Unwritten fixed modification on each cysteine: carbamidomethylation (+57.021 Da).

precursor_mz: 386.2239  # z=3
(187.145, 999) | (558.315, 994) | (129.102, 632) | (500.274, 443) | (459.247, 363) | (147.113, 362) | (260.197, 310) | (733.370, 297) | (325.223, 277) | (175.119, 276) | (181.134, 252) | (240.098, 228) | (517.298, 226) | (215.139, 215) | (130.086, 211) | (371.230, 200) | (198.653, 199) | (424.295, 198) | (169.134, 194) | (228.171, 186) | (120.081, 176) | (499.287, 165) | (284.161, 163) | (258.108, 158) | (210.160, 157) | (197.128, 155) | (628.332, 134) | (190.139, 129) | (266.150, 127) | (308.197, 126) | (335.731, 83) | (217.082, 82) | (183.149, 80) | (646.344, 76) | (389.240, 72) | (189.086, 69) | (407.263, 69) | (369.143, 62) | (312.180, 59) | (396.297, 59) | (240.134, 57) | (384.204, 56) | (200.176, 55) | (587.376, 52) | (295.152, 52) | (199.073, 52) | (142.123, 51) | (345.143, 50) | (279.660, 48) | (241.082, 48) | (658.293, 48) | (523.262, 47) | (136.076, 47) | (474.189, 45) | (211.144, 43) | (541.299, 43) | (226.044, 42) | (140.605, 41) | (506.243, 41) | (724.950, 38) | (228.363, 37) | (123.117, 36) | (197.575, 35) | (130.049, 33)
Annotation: y1 +K (147.113); y2 +L (260.197); y3 +E (389.240); y4 +Q (517.298); y5 +E (646.344); y6 +S (733.370); b2 +KV (228.171); b3 +P (325.223); b4 +V (424.295); y1-18 (129.102); y1-17 (130.086); y3-18 (371.230); y4-18 (499.287); y4-17 (500.274); y5-18 (628.332); b2-18 (210.160); b2-17 (211.144); b3-17 (308.197); b4-17 (407.263); a2 (200.176); a4 (396.297); int(PVS-18) (266.150); int(PVS) (284.161); int(SEQ) (345.143)
Proposed peptide: KVPVSEQELK, 99%
Chemical formula: C51H89N13O17 | Calculated monoisotopic mass: 1155.6499 Da | Share of listed intensity explained: 45% | Bonds covered: 8 of 9 | Precursor neutral mass: 1155.650 Da | Order taken from the database: K1-V2

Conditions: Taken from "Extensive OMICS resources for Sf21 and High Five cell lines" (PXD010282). Species listed for the study: Spodoptera frugiperda and Trichoplusia ni. Recorded for this sample: strain: High Five; material: cells; extract: tryptic peptides, high pH reversed-phase prefractionated; method: MaxQuant Andromeda peak list, HCD FTMS. The enzyme used for digestion was trypsin. Fragments with a clear isotope pattern were recalculated as singly charged ions.